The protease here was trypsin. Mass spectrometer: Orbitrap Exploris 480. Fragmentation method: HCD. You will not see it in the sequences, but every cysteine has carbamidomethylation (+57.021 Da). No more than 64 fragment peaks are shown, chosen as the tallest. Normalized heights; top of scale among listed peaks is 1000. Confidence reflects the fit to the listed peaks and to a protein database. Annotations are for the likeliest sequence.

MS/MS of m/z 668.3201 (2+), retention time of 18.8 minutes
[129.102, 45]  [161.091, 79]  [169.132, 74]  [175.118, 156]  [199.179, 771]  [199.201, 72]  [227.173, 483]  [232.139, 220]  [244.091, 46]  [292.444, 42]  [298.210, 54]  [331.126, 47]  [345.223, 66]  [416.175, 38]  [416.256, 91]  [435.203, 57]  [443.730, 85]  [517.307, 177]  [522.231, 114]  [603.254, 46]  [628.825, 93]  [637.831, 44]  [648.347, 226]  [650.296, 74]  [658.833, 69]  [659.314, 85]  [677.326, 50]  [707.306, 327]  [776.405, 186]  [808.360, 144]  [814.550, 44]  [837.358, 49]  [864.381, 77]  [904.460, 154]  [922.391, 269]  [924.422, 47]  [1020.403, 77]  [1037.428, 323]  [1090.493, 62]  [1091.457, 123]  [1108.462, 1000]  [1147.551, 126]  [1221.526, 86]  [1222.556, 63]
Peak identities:
ion	m/z
a2	161.091
y1	175.118
y2	232.139
internal-GGE	244.091
y3	345.223
y4	416.256
y8-H2O^2	443.730
y5	517.307
y6	648.347
p-H2O^2	659.314
y7	776.405
y8	904.460
y11	1147.551
Putative peptide: TSGGEQQMTAIGR - 0.99
PTMs: none
Error: +0.6 ppm
Bond coverage: 9 of 12
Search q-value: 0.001
Neutral mass: 1334.626 Da
Peptide ends: one end was not made by the enzyme